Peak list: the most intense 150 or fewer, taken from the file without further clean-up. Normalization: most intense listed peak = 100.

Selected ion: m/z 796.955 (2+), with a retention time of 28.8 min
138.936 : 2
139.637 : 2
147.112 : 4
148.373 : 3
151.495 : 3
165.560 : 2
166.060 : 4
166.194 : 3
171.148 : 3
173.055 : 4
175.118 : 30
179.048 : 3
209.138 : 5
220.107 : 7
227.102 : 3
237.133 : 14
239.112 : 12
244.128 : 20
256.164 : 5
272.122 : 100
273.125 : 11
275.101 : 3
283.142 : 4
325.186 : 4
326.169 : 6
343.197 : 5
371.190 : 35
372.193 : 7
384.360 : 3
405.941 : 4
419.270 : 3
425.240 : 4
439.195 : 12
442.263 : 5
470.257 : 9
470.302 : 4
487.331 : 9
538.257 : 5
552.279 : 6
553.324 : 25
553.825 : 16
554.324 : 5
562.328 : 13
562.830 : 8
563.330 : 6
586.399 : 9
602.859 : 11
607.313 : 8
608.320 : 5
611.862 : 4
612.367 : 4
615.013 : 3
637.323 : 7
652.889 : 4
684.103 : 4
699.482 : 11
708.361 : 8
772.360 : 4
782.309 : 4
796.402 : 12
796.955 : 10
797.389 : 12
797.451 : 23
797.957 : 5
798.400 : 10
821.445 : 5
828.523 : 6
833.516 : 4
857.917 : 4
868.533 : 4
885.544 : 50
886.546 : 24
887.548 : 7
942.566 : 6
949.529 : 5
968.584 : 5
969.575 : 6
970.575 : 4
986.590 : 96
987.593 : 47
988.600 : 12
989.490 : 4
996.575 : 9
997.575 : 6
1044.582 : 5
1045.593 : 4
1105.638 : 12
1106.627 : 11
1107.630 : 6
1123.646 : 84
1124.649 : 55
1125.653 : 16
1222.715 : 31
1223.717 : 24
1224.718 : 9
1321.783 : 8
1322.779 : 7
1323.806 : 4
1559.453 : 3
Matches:
1) DGVVVHTGELVALKR	firm, 99%
Formula: C70H121N21O21
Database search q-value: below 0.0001
Observed mass: 1591.895 Da
Order not fixed by the main ion series: D1-G2, A12-K14
Peak assignments: 272.122: b3, 986.590: y9, 1123.646: y10, 1124.649: y10 M+1, 885.544: y8, 987.593: y9 M+1, 371.190: b4, 1222.715: y11, 175.118: y1, 553.324: y10-H2O(2+), 886.546: y8 M+1, 1223.717: y11 M+1, 244.128: a3, 553.825: y10-H2O(2+) M+1, 1125.653: y10 M+2, 237.133: int. VH, 562.328: y10(2+), 988.600: y9 M+2, 239.112: int. HT, 1105.638: y10-H2O, 273.125: b3 M+1, 699.482: y6, 602.859: y11-H2O(2+), 1106.627: y10-NH3, 796.955: precursor(2+), 586.399: y5, 487.331: y4, 1224.718: y11 M+2, 470.257: b5, 562.830: y10(2+) M+1, 1321.783: y12, 607.313: b6, 708.361: b7, 1322.779: y12 M+1, 372.193: b4 M+1, 887.548: y8 M+2, 1107.630: y10-NH3 M+1, 563.330: y10(2+) M+2, 828.523: y7, 256.164: int. GVV, 608.320: b6 M+1, 442.263: a5, 554.324: y10-H2O(2+) M+2, 343.197: a4, 209.138: int. VH-CO, 968.584: y9-H2O, 173.055: b2, 611.862: y11(2+), 652.889: y12-NH3(2+), 612.367: y11(2+) M+1, 470.302: y4-NH3, 989.490: b10-H2O

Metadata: The sample comes from Flavobacterium johnsoniae UW101. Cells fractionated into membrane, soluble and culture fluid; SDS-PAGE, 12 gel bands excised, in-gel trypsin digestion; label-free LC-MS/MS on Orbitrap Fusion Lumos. Sample conditions: strain: UW101; material: soluble fraction; extract: SDS-PAGE gel bands, trypsin digest. The protease here was trypsin. Spectra were acquired on Orbitrap Fusion Lumos.